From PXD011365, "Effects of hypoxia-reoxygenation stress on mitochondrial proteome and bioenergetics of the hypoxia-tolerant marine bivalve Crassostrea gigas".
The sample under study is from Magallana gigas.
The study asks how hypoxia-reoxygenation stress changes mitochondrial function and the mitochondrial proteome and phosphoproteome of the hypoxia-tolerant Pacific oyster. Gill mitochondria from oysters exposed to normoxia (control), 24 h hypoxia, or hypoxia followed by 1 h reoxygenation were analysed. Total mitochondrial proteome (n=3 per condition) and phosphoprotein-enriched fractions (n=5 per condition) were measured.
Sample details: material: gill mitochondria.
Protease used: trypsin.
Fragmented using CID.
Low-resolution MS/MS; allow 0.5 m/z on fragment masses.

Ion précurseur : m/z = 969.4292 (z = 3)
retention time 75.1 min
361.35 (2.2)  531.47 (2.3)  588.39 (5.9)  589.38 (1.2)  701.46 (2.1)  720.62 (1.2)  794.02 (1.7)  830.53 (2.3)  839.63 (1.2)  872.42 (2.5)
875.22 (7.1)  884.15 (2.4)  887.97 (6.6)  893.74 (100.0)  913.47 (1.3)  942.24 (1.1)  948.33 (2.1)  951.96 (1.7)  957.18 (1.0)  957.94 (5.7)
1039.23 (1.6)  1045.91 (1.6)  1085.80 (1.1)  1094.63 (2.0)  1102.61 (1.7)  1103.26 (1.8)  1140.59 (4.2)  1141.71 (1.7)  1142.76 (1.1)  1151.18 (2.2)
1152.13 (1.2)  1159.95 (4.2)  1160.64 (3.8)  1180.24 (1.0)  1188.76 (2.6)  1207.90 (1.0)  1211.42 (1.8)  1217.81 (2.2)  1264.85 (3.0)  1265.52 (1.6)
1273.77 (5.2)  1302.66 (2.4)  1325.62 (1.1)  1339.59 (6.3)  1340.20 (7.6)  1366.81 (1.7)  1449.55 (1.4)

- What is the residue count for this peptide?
  The peptide has 25 residues.

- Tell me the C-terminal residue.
  Arginine, R.

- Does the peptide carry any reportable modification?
  Yes. To be listed: oxidation on M4 and oxidation on M17.

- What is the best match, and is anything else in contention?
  {"EVPM[Oxidation]DDNFREAFNNAYM[Oxidation]ELGGLGER": "confident"}

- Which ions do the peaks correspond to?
  y23+++ or y16++ 893.74, y23++ 1339.59, b22++ 1273.77, y10 1140.59, b22-H2O++ 1264.85, b20++ 1188.76, b15++ 884.15, y8 830.53, y5 531.47, y3 361.35, y21++ 1217.81, y7 701.46, y10 13C 1141.71

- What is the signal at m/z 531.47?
  You are looking at y5 at m/z 531.47, which corresponds to the last 5 residues (GLGER), charge 1+.